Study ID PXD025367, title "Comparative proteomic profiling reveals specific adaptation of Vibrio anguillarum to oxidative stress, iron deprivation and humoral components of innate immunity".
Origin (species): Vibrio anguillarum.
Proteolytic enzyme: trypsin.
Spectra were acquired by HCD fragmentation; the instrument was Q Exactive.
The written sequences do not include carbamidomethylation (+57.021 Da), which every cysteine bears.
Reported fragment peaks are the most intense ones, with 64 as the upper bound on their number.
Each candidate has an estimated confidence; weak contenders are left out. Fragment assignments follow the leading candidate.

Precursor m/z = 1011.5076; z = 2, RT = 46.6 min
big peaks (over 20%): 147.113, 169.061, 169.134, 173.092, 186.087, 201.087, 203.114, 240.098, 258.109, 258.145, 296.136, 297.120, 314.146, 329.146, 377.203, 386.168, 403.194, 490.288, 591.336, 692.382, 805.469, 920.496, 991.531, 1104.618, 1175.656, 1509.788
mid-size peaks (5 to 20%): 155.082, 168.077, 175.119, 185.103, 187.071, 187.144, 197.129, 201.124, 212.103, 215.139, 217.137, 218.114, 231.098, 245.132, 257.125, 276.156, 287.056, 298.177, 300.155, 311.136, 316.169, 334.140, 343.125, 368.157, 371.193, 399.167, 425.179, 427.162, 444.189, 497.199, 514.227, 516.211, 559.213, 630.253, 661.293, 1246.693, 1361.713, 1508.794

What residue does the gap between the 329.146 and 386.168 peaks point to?
A gap of 57.022 fits glycine (G), residue mass 57.021.

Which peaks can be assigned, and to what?
| m/z | ion |
|---|---|
| 147.11 | y1 +K |
| 276.16 | y2 +E |
| 377.20 | y3 +T |
| 490.29 | y4 +I |
| 591.34 | y5 +T |
| 692.38 | y6 +T |
| 805.47 | y7 +L |
| 920.50 | y8 +D |
| 991.53 | y9 +A |
| 1104.62 | y10 +L |
| 1175.66 | y11 +A |
| 1246.69 | y12 +A |
| 1361.71 | y13 +D |
| 1508.79 | y14 +F |
| 201.09 | b2 +AE |
| 329.15 | b3 +Q |
| 386.17 | b4 +G |
| 514.23 | b5 +Q |
| 661.29 | b6 +F |
| 258.15 | y2-H2O |
| 311.14 | b3-H2O |
| 368.16 | b4-H2O |
| 497.20 | b5-NH3 |
| 173.09 | a2 |
| 186.09 | internal-QG |
| 187.07 | internal-DA |
| 187.14 | internal-LT-CO |
| 197.13 | internal-LT-H2O |
| 215.14 | internal-LT |
| 231.10 | internal-TE |
| 240.10 | internal-EQ-H2O |
| 258.11 | internal-EQ |
| 300.16 | internal-LAD |
| 314.15 | internal-QGQ |
| 334.14 | internal-FDA |
| 371.19 | internal-DAAL |
| 1509.79 | y14 iso1 |

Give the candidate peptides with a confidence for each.
AEQGQFDAALADLTTITEK
How sure: confident

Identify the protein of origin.
Ancillary SecYEG translocon subunit (DYL72_11325, A0A191W206), residues 137 to 155.

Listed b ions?
b2, b3, b4, b5 and b6.

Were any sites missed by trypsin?
It has none.

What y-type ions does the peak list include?
y1, y2, y3, y4, y5, y6, y7, y8, y9, y10, y11, y12, y13 and y14.